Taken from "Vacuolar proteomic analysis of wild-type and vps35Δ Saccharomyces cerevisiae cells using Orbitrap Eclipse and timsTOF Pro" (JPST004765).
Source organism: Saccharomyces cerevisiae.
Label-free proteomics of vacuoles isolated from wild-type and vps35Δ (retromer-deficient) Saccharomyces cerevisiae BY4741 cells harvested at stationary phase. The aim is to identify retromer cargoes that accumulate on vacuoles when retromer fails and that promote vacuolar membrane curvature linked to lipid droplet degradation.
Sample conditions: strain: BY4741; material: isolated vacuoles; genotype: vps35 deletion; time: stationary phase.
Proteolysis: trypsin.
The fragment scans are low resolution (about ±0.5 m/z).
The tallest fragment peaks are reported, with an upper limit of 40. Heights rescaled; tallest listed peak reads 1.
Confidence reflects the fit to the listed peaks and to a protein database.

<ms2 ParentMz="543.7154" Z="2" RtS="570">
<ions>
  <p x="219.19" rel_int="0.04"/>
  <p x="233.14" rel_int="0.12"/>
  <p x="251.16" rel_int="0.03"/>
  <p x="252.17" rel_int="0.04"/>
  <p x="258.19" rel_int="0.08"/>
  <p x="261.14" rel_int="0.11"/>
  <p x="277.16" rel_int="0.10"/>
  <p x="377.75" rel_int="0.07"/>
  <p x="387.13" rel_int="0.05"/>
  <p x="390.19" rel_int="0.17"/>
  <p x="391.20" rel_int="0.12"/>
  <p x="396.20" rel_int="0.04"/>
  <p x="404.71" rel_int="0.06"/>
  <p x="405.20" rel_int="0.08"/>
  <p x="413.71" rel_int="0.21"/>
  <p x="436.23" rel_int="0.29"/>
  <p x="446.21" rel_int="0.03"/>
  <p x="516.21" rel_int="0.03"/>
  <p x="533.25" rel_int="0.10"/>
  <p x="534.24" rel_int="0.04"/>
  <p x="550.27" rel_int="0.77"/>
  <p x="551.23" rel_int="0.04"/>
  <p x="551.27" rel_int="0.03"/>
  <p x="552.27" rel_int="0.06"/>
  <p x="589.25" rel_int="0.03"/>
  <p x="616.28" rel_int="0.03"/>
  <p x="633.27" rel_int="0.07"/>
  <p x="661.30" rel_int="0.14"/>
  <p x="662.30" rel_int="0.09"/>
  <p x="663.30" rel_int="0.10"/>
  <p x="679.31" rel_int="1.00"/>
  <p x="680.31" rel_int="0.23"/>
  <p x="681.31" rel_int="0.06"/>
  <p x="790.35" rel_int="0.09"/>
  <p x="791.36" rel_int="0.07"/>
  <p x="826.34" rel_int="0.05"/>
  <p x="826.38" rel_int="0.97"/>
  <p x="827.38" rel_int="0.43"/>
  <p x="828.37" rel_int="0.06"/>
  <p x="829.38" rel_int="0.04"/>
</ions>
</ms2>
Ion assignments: 233.14 a2; 258.19 y2-H2O; 261.14 b2; 390.19 b3-H2O; 413.71 y6++; 436.23 y3; 533.25 y4-NH3; 534.24 y4-NH3 isotope; 550.27 y4; 551.23 y4 isotope; 633.27 b5-H2O; 661.30 y5-H2O; 679.31 y5; 680.31 y5 isotope; 826.38 y6; 827.38 y6 isotope
Putative peptide: EMFENC(cam)EK (99%)
PTMs: carbamidomethylation on C6
Chemical formula: C44H67N11O17S2
Calculated mass: 1085.4158 Da
Precursor mass error: +0.4 ppm
Share of listed intensity explained: 77%
Protein's organism: Saccharomyces cerevisiae